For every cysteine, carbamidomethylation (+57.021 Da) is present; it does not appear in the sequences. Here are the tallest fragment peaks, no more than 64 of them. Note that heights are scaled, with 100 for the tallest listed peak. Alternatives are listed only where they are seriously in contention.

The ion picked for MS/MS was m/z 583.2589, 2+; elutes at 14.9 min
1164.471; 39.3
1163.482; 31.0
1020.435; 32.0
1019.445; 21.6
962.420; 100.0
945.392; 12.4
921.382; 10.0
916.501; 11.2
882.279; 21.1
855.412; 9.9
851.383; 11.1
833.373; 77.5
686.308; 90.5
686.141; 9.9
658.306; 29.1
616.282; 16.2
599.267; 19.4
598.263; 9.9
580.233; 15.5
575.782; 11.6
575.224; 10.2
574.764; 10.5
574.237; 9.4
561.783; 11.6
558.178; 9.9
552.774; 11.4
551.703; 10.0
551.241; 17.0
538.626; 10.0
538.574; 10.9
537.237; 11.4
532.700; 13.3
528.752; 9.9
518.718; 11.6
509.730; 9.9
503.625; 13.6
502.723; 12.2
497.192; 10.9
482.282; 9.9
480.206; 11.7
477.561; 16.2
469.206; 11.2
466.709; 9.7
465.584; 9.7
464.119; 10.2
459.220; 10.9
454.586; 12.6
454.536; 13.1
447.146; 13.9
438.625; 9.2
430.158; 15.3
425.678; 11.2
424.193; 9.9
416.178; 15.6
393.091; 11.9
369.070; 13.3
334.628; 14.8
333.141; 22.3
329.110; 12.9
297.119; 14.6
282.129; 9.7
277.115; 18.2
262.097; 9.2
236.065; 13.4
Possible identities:
1. KGDDAQAFEGQ (very strong, 99%)
Modified residues: none | Calculated monoisotopic mass: 1164.5047 Da | Intensity explained: 36% | Protein match: Copper resistance protein B (CCNA_01016, A0A0H3C699) | Location: 124-134 | Taxon: Caulobacter vibrioides | Peptide ends: one end was not made by the enzyme | Residues the ladder does not order: K1-D4, A5-Q6
Identified fragments: 333.141 y3, 416.178 b4, 430.158 int DDAQ, 469.206 b5-H2O, 480.206 y4, 551.241 y5, 686.308 b7, 833.373 b8, 945.392 b9-NH3, 962.420 b9, 1019.445 b10

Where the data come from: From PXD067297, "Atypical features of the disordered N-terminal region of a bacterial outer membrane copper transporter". Sample species: Caulobacter vibrioides NA1000. Sample details: strain: NA1000; medium: PYE. Proteins were digested with trypsin. The measurements were made on timsTOF Pro.